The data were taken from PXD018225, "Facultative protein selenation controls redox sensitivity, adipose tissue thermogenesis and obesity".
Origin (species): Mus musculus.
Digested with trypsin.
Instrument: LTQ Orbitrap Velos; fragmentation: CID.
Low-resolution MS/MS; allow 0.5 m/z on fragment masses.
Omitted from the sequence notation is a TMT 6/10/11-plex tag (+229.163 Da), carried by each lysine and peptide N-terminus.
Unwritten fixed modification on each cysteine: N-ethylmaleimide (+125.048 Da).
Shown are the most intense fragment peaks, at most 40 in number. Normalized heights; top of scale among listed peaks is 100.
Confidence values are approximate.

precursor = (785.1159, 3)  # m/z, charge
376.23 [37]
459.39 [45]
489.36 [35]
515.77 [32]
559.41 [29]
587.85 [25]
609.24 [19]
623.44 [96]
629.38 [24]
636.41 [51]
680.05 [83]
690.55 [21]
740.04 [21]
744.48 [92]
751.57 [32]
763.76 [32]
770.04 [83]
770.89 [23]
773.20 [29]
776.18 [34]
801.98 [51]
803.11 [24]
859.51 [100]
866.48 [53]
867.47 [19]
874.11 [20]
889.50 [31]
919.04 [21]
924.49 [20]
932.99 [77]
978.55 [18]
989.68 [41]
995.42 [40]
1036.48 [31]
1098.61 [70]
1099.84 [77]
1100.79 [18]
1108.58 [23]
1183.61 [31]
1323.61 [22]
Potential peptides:
* SKNEISGALEDDFLK - 99%
Chemical formula: C96[13C]12H176N21[15N]3O33
Theoretical neutral mass: 2352.3145 Da
Precursor error: +4.8 ppm
Matched intensity: 61%
Bonds covered: 11 of 14
Source protein: NKAP domain containing 1 (Nkapd1, E9PUQ3)
Residues: 75-89
Taxon: Mus musculus
Precursor neutral mass: 2352.326 Da
Marked peaks: y(1) = 376.23; b(4)^2 = 459.39; y(2) = 489.36; b(5)^2 = 515.77; b(6)^2 = 559.41; b(7)^2 = 587.85; b(8)^2 = 623.44; y(3) = 636.41; b(9)^2 or y(14)^3 = 680.05; b(10)^2 = 744.48; y(4) = 751.57; b(11)^2 = 801.98; b(12)^2 = 859.51; y(5) = 866.48; y(5) isotope = 867.47; b(13)^2 = 932.99; y(6)-17 = 978.55; b(14)^2 = 989.68; y(6) = 995.42; y(7) = 1108.58; y(10) = 1323.61